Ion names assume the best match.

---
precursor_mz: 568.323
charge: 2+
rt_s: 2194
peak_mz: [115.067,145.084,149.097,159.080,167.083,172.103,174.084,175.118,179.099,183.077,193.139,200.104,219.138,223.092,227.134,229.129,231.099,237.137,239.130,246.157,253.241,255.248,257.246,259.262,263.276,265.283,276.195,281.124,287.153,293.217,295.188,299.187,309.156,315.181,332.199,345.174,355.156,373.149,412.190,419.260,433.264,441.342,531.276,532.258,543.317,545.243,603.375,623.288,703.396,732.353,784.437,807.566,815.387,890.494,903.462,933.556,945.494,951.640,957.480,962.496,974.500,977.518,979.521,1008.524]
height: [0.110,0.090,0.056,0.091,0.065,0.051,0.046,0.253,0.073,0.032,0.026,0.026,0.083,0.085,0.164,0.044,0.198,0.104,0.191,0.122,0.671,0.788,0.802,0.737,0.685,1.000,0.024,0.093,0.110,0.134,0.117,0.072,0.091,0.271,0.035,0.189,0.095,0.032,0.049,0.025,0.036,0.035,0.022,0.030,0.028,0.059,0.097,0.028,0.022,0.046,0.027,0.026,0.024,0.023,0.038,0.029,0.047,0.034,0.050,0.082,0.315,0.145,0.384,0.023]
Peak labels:
y1 +R: 175.118
y2 +A: 246.157
b3 +[TMTpro]-LGQ: 603.375
b6 +ESA: 890.494
y2-NH3: 229.129
Best hit: [TMTpro]-LGQESAAR (confidence 0.90)
Modified residues: a TMTpro tag on the N-terminus
Molecular formula: C41[13C]7H83N13[15N]2O16
Bond coverage: 3 of 7
Measured neutral mass: 1134.631 Da
Residues the ladder does not order: L1-Q3, E4-A6

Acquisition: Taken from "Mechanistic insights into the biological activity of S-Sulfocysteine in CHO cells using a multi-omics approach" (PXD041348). Origin (species): Cricetulus griseus. Sample details: run type: fraction series; strain: CHO-K1 GS; material: cells; extract: tryptic peptides, high pH reversed-phase fraction; fraction: fraction 1. Proteins were digested with trypsin. The mass spectrometer used for acquisition was timsTOF Pro.